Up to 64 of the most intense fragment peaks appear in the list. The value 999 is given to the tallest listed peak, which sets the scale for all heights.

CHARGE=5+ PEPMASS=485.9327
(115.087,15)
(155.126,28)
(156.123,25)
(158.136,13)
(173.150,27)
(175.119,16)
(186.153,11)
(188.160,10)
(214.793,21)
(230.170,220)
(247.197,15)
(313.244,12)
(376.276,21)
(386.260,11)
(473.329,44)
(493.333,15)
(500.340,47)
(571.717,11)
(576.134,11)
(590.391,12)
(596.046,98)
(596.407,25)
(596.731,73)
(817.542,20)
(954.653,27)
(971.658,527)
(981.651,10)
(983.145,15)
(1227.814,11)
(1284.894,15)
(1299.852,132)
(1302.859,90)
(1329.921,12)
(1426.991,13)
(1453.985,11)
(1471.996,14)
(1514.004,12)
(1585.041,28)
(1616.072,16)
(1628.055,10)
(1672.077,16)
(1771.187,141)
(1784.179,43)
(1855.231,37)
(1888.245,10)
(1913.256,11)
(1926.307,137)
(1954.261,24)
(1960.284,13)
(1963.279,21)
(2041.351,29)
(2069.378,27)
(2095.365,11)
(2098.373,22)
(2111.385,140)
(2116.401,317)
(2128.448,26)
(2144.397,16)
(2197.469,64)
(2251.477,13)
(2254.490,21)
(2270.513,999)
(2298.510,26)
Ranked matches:
1) AAK[TMT6plex]PK[TMT6plex]AAK[TMT6plex]PK[TMT6plex]AAK[TMT6plex] | low, 55%
Measured neutral mass: 2424.627 Da
Identified fragments:
(115.087,15) "a2"
(155.126,28) "unknown"
(156.123,25) "unknown"
(158.136,13) "unknown"
(173.150,27) "unknown"
(175.119,16) "unknown"
(186.153,11) "unknown"
(188.160,10) "unknown"
(214.793,21) "unknown"
(230.170,220) "intact tag"
(247.197,15) "unknown"
(313.244,12) "unknown"
(376.276,21) "y1"
(386.260,11) "unknown"
(473.329,44) "unknown"
(493.333,15) "unknown"
(500.340,47) "b3"
(571.717,11) "unknown"
(576.134,11) "unknown"
(590.391,12) "unknown"
(596.046,98) "unknown"
(596.407,25) "unknown"
(596.731,73) "unknown"
(817.542,20) "unknown"
(954.653,27) "b5"
(971.658,527) "unknown"
(981.651,10) "b11-NH3^2"
(983.145,15) "unknown"
(1227.814,11) "unknown"
(1284.894,15) "unknown"
(1299.852,132) "unknown"
(1302.859,90) "unknown"
(1329.921,12) "y6"
(1426.991,13) "unknown"
(1453.985,11) "b8"
(1471.996,14) "y8"
(1514.004,12) "unknown"
(1585.041,28) "unknown"
(1616.072,16) "unknown"
(1628.055,10) "unknown"
(1672.077,16) "unknown"
(1771.187,141) "unknown"
(1784.179,43) "unknown"
(1855.231,37) "unknown"
(1888.245,10) "unknown"
(1913.256,11) "unknown"
(1926.307,137) "y10"
(1954.261,24) "unknown"
(1960.284,13) "unknown"
(1963.279,21) "unknown"
(2041.351,29) "unknown"
(2069.378,27) "unknown"
(2095.365,11) "unknown"
(2098.373,22) "unknown"
(2111.385,140) "unknown"
(2116.401,317) "unknown"
(2128.448,26) "unknown"
(2144.397,16) "unknown"
(2197.469,64) "unknown"
(2251.477,13) "unknown"
(2254.490,21) "unknown"
(2270.513,999) "unknown"
(2298.510,26) "unknown"

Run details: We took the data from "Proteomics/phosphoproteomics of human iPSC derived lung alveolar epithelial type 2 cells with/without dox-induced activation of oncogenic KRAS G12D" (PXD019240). organism=Homo sapiens. Experimental condition: strain: iPSC line with NKX2-1 GFP and SFTPC tdTomato reporters; material: iPSC-derived alveolar epithelial type 2 cells; genotype: doxycycline-inducible KRAS G12D in AAVS1; extract: phosphopeptide enrichment; tmt mix: doxycycline vs vehicle. Enzymatic digestion was performed using trypsin. For these measurements the instrument was Q Exactive HF-X. Peaks come from MaxQuant's processed lists, in which most multiply charged fragments are given as 1+.